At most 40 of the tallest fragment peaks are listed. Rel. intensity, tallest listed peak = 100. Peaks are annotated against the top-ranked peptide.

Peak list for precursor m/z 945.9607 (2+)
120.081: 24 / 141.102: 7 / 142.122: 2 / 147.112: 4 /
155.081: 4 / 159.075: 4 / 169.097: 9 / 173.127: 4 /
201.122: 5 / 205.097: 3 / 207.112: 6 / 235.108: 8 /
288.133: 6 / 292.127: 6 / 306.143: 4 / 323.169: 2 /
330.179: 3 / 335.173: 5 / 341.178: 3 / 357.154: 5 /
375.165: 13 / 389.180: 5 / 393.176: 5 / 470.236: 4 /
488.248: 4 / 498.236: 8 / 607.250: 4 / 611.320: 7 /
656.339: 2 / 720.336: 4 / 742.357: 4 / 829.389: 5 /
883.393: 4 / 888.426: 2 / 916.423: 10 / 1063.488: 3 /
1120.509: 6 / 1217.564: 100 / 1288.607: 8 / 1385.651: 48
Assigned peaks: imm. F 120.081, int(PA-CO) 141.102, y1+ 147.112, int(PG) 155.081, int(GT) 159.075, int(PA) 169.097, a2+ 173.127, b2+ 201.122, int(FG) 205.097, int(SF-CO) 207.112, int(SF) 235.108, int(FGT-H2O) 288.133, int(SFG) 292.127, int(FGT) 306.143, int(PAPG) 323.169, b3-H2O+ 330.179, y3+ 335.173, int(PGFS) 389.180, int(SFGT) 393.176, int(PAPGF) 470.236, b5-H2O+ 488.248, y4+ 498.236, int(PGFSSM) 607.250, y5+ 611.320, b7-H2O+ 656.339, y6+ 742.357, y7+ 829.389, y8+ 916.423, y9+ 1063.488, y10+ 1120.509, y11+ 1217.564, y12+ 1288.607, y13+ 1385.651
Sequence: ISFGTPAPGFSSMLYGMK, probability 0.99
Mods: none | Formula: C87H131N19O24S2 | Theoretical neutral mass: 1889.9056 Da | Explained intensity: 91% | Bonds covered: 13 of 17 | From protein: Helicase MOV-10 (MOV10, Q9HCE1) | Location: 45-62 | Precursor neutral mass: 1889.907 Da | Stretches of unproven order: I1-S2, F3-T5, G16-M17

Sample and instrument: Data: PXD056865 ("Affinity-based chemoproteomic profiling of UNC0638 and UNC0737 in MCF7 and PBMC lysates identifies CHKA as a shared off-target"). The sample is from Homo sapiens. Conditions of this sample: strain: peripheral blood mononuclear cells; material: whole cell lysate; extract: affinity pull-down on immobilised UNC0965 (biotinylated UNC0638). Peptides were generated by digestion with trypsin. What were the spectra measured on? Q Exactive. Where isotope peaks gave a fragment's charge, it was converted to its singly charged m/z.